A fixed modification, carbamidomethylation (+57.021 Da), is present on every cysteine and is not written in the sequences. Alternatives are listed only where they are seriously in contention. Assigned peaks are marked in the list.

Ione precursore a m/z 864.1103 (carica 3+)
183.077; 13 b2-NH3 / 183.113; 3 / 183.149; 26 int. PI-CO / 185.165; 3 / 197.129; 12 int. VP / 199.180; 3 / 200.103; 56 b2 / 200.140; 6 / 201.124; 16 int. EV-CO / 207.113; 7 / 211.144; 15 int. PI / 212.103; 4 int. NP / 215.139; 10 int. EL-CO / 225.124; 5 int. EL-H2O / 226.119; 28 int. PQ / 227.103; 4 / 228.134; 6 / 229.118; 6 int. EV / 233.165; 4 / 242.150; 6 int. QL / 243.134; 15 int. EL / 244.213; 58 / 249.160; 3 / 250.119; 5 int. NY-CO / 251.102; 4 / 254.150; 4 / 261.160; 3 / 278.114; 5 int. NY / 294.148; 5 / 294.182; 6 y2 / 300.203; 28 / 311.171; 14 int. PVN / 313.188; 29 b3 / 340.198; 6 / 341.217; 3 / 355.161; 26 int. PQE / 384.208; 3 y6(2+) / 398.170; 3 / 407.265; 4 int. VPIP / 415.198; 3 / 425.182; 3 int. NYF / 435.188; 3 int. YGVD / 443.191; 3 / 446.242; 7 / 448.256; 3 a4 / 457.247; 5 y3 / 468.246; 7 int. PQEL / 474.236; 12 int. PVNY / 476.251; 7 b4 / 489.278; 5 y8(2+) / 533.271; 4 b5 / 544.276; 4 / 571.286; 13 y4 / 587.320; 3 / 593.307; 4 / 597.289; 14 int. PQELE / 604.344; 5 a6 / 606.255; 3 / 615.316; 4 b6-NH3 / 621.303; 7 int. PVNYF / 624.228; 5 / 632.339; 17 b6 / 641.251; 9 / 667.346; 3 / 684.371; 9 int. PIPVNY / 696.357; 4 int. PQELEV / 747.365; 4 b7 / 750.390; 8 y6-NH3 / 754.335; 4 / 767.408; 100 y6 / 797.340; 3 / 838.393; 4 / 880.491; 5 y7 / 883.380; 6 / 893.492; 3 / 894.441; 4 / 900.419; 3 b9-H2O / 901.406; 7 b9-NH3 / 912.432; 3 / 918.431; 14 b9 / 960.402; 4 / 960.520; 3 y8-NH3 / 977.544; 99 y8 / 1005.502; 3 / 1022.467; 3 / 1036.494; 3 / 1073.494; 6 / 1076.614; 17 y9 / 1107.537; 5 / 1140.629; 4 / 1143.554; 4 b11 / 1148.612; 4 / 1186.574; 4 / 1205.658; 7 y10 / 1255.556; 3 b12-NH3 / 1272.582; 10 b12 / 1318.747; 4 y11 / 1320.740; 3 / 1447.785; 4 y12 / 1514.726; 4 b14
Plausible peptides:
- AQLYGVDGNPQELEVPIPVNYFK - confident
Mods: none | Formula: C120H180N28O36 | Calculated monoisotopic mass: 2589.3115 Da | Error: -0.9 ppm | Matched intensity: 73% | Cleavages seen: 17 of 22 | Source protein: rhomboid protease (EHI_197460, C4LVG2) | Residues: 15-37 | Observed mass: 2589.309 Da | Residues the ladder does not order: A1-Q2, G8-N9, P10-Q11, P18-V19, F22-K23

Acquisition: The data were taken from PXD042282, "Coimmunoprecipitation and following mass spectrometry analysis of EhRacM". The sample was obtained from Entamoeba histolytica HM-1:IMSS. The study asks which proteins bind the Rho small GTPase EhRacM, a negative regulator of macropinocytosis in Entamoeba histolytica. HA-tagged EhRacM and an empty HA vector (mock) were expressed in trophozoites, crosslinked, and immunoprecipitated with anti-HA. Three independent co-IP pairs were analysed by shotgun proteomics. Experimental condition: strain: HM-1:IMSS; material: trophozoites; genotype: empty vector (pEhEx-HA mock); treatment: DSP crosslinking; medium: BIS medium; extract: anti-HA co-immunoprecipitation eluate. Protein digestion was performed with trypsin. Source instrument: Orbitrap Fusion Lumos.